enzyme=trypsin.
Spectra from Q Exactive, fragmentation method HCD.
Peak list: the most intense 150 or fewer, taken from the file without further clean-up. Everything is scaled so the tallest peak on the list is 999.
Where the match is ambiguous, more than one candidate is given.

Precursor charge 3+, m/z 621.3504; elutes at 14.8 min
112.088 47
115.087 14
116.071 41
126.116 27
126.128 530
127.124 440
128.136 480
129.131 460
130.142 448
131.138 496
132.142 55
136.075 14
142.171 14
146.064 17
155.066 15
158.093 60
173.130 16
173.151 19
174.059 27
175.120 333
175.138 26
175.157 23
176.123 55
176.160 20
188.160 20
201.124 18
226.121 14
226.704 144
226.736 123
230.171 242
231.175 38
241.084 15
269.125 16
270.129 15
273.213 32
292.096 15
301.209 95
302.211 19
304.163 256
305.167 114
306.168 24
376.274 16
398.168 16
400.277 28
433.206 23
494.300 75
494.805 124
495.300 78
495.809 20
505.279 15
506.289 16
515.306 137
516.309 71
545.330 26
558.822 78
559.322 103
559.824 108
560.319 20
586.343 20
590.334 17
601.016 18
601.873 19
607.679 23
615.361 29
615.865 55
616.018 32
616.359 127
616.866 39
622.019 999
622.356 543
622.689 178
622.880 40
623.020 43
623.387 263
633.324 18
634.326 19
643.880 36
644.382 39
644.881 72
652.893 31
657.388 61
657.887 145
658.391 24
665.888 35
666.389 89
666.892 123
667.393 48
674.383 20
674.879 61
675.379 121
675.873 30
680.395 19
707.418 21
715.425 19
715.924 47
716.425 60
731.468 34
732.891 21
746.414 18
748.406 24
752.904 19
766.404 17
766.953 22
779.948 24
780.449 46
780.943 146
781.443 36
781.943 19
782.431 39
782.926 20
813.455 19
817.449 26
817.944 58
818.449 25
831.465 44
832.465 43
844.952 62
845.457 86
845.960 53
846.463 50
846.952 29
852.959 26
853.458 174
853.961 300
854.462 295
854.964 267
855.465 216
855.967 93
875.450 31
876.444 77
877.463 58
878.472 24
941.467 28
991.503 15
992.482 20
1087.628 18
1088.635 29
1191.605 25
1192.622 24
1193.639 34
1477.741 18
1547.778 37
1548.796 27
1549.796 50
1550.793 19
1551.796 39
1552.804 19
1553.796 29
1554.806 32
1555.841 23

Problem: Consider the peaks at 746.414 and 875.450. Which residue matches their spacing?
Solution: The residue mass of glutamate (E) is 129.043, which matches the gap of 129.036.

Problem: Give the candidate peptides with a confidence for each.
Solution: (+229.16)-AVDK(+229.16)DELTVEER
Match probability: 99%
Next best: n/a

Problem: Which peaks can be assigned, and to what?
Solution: {"112.088": "imm R-NH3", "126.116": "reporter", "126.128": "reporter", "127.124": "reporter", "128.136": "reporter", "129.131": "reporter", "130.142": "reporter", "131.138": "reporter", "132.142": "reporter isotope", "158.093": "y1-NH3", "175.120": "y1", "176.123": "y1 isotope", "230.171": "tag ion", "231.175": "tag ion isotope", "273.213": "a1", "301.209": "b1", "302.211": "b1 isotope", "304.163": "y2", "305.167": "y2 isotope", "306.168": "y2 2nd isotope", "400.277": "b2", "433.206": "y3", "494.300": "b5 2+", "515.306": "b3", "516.309": "b3 isotope", "558.822": "b6 2+", "559.322": "b6 2+ isotope", "559.824": "b6 2+ 2nd isotope", "560.319": "b6 2+ 3rd isotope", "615.361": "b7 2+", "633.324": "y5", "665.888": "b8 2+", "715.425": "b9 2+", "746.414": "y6", "779.948": "b10 2+", "875.450": "y7"}

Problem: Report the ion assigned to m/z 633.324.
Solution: Peak m/z 633.324 -> y5: the last 5 residues (TVEER), charge 1+.